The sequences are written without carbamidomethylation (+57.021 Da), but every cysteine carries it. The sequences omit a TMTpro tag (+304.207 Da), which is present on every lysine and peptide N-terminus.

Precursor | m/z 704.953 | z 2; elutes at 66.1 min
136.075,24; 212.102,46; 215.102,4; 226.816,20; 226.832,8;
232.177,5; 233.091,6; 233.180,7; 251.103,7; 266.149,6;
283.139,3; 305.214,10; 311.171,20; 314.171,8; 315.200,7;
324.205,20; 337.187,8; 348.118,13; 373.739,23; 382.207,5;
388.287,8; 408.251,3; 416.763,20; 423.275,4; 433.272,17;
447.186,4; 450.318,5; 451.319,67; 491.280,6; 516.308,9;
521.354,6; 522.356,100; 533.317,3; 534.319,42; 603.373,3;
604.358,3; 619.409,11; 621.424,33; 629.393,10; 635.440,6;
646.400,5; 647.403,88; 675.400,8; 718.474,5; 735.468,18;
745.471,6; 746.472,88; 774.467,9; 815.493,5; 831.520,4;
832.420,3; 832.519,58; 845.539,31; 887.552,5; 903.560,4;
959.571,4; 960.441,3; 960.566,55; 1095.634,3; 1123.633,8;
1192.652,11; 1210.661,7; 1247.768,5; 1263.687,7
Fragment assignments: 305.214 (cleaved tag), 451.319 (y1), 491.280 (b2), 522.356 (y2), 604.358 (b3), 635.440 (y3), 675.400 (b4), 774.467 (b5), 887.552 (b6)
Best hit: ADIAVIAK
Probability correct: 0.95
Calculated monoisotopic mass: 1407.8946 Da
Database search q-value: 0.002
Protein's organism: Bdellovibrio bacteriovorus
Probable co-eluting peptide: QTIVVDYSAPNVAK (3+), giving 534.319 (b2), 621.424 (y3), 647.403 (b3), 735.468 (y4), 746.472 (b4), 832.519 (y5), 845.539 (b5), 903.560 (y6), 960.566 (b6), 1123.633 (b7), 1210.661 (b8)

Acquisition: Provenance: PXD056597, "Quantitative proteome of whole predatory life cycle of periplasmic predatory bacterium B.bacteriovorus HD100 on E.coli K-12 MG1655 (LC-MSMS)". Species: Bdellovibrio bacteriovorus HD100. Recorded for this sample: strain: HD100 and K-12 MG1655; material: cell pellet; genotype: wild type; medium: Ca/HEPES buffer. The protein sample was treated with trypsin for digestion. Which instrument? Orbitrap Fusion Lumos.